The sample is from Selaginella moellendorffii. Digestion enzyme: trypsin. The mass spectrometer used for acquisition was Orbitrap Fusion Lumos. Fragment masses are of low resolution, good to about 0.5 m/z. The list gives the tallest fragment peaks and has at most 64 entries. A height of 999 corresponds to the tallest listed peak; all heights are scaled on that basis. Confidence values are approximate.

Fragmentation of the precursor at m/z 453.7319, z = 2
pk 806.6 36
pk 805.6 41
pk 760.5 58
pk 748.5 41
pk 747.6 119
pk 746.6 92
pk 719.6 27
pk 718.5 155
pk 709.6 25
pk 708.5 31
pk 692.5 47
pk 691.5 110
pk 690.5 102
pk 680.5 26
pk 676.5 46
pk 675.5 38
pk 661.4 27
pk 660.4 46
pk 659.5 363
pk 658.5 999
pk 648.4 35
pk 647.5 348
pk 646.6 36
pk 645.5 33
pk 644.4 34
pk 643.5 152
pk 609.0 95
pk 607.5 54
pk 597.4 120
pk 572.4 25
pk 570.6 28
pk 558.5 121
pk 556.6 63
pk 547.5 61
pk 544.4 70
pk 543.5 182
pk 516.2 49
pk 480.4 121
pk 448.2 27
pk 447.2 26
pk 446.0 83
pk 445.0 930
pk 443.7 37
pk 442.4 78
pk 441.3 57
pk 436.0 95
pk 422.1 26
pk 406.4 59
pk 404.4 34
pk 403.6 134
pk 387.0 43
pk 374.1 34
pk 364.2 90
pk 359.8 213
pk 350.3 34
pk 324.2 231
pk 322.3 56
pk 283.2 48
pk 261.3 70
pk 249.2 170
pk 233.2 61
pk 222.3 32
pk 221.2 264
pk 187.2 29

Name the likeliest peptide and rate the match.
TFDPDAIK, probability 98%

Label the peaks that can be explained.
- 221.2: a(2)
- 249.2: b(2)
- 364.2: b(3)
- 403.6: y(7)^2
- 445.0: precursor-H2O^2
- 543.5: y(5)
- 544.4: y(5) M+1
- 647.5: b(6)
- 648.4: b(6) M+1
- 658.5: y(6)
- 659.5: y(6) M+1
- 760.5: b(7)
- 805.6: y(7)

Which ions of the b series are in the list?
b2, b3, b6 and b7.

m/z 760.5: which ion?
The signal at m/z 760.5 corresponds to b(7), namely the first 7 residues (TFDPDAI), charge 1+.